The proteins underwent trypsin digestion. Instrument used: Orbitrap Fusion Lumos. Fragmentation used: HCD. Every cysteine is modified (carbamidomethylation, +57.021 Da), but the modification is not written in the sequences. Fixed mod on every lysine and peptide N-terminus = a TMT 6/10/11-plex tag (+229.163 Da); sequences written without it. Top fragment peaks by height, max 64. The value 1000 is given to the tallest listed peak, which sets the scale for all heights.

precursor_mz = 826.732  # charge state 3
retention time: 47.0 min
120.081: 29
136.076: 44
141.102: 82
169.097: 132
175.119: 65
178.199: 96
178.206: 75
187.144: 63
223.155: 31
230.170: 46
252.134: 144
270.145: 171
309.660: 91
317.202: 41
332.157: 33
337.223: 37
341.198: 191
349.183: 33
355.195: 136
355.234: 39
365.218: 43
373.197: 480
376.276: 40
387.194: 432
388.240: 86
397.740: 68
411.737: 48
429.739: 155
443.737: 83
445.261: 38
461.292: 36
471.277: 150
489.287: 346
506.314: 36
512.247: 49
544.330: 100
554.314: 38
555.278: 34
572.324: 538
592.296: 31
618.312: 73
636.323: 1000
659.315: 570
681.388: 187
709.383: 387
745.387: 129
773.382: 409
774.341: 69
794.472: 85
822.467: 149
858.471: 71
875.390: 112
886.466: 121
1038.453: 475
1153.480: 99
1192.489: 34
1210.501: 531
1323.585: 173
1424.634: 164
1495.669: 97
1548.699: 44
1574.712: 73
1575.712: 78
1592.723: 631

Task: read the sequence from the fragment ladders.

Neutral mass 2477.174 Da (precursor m/z 826.732, 3+).

From the C-terminus, the y series, with water plus one proton (19.018) as its origin:
y1 175.119: +156.101 = R
y3 349.183: +174.064 = perhaps S + S
y4 512.247: +163.064 = Y
y5 659.315: +147.068 = F
y6 774.341: +115.026 = D
y7 875.390: +101.049 = T
y8 1038.453: +163.063 = Y
y9 1153.480: +115.027 = D
y10 1210.501: +57.021 = G
y11 1323.585: +113.084 = L/I
y12 1424.634: +101.049 = T
y13 1495.669: +71.035 = A
y14 1592.723: +97.054 = P
Step from the final y ion to the whole peptide (MH+): 885.46 = an unresolved gap

b ions, from the N-terminus, starting at a proton (1.007):
b1 317.202: +316.195 = S with the terminal +229.16
b2 388.240: +71.038 = A
b3 489.287: +101.047 = T
b4 636.323: +147.036 = M(+15.99)
b5 773.382: +137.059 = H
b6 886.466: +113.084 = L/I

What the steps support is SATM[Oxidation]HLPATLGDYTDFY(174.064 Da)R; they leave the rest open. Read L as L or I.

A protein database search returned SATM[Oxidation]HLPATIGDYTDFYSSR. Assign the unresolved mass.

SS accounts for the 174.064 gap (calc. 174.064).
The peptide's calculated mass is 2477.174 Da.

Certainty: confident
Fragment annotation: y1 (175.119) | y3 (349.183) | y4 (512.247) | y5 (659.315) | y6 (774.341) | y7 (875.390) | y8 (1038.453) | y9 (1153.480) | y10 (1210.501) | y11 (1323.585) | y12 (1424.634) | y13 (1495.669) | y14 (1592.723) | b1 (317.202) | b2 (388.240) | b3 (489.287) | b4 (636.323) | b5 (773.382) | b5²⁺ (387.194) | b6 (886.466) | b6²⁺ (443.737) | y3-NH3 (332.157) | y10-H2O (1192.489) | y14-H2O (1574.712) | b3-H2O (471.277) | b4-CH4SO (572.324) | b4-H2O (618.312) | b5-CH4SO (709.383) | b6-CH4SO (822.467) | a3 (461.292) | a5 (745.387) | a6 (858.471) | PA-CO internal (141.102) | PA internal (169.097) | PAT-H2O internal (252.134) | PAT internal (270.145) | PATIGD internal (555.278) | imm. F (120.081) | imm. Y (136.076) | intact tag (230.170) | y14-H2O isotope (1575.712)